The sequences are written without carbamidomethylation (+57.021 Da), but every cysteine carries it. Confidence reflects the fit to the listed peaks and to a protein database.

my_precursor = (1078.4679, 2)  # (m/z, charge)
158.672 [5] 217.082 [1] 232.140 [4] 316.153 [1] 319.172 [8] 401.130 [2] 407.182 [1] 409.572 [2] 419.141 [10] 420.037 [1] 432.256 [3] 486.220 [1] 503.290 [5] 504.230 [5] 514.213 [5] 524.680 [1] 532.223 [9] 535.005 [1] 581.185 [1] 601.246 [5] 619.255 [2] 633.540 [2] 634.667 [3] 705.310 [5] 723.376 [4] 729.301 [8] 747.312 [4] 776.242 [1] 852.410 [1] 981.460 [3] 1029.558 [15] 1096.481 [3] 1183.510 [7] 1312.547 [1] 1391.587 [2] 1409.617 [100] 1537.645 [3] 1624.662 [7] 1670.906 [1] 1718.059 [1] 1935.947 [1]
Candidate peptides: {"SESDLSQPESDEEGYALSGR": "high"}
Molecular formula: C87H134N24O40 | Precursor error: +1.1 ppm | Matched intensity: 80% | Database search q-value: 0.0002 | Protein's organism: Homo sapiens | Neutral mass: 2154.921 Da | Order not shown by the fragments: S1-E2, S3-D4, G14-Y15, G19-R20
Peaks accounted for: y(2) at 232.14 | y(3) at 319.17 | y(4) at 432.26 | y(5) at 503.29 | y(7) at 723.38 | y(8) at 852.41 | y(9) at 981.46 | y(10) at 1096.48 | y(11) at 1183.51 | y(12) at 1312.55 | y(13) at 1409.62 | y(13)²⁺ at 705.31 | b(2) at 217.08 | b(4) at 419.14 | b(5) at 532.22 | b(6) at 619.26 | b(7) at 747.31 | y(13)-H2O at 1391.59 | b(4)-H2O at 401.13 | b(5)-H2O at 514.21 | b(6)-H2O at 601.25 | b(7)-H2O at 729.30 | a(5) at 504.23

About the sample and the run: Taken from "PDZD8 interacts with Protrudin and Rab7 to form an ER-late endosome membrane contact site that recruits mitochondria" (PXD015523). The sample comes from Homo sapiens. Conditions of this sample: strain: HCT116; material: cells; treatment: DSP crosslinking; extract: immunoprecipitation, on-bead tryptic digest. The digesting enzyme was trypsin. Instrument: Q Exactive Plus. These are deconvoluted peaks, so an ion of higher charge, the precursor included, can appear at its 1+ m/z.